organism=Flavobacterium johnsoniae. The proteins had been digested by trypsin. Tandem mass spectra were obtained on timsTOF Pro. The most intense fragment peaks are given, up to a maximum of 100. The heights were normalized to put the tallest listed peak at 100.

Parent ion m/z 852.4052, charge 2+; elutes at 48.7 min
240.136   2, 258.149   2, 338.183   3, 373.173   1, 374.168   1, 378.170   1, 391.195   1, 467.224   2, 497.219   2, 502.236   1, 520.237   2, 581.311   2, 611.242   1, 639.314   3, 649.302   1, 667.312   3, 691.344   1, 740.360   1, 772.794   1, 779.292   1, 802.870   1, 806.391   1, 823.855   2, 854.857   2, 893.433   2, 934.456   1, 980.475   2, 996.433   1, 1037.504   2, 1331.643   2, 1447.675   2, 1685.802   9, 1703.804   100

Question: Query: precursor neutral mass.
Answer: M = (m/z − 1.00728) × 2 = 1702.796 Da.

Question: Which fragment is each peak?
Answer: b2-H2O at 240.136, b2 at 258.149, y2 at 338.183, b3 at 373.173, y3 at 467.224, b4-H2O at 502.236, b4 at 520.237, a5 at 639.314, b5-H2O at 649.302, b5 at 667.312, y5-NH3 at 691.344, y7 at 893.433, y8 at 980.475, b9 at 996.433, y9 at 1037.504, y11 at 1331.643, prec at 1703.804

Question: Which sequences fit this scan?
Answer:
1) EKDFFGSGQQLEYR, 99%

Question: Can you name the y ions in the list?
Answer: y2, y3, y7, y8, y9 and y11.

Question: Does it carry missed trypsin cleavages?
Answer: Yes: after K2 (1 in all).

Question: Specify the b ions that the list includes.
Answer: b2, b3, b4, b5 and b9.

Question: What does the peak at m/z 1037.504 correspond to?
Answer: m/z 1037.504: y9, the last 9 residues (GSGQQLEYR), charge 1+.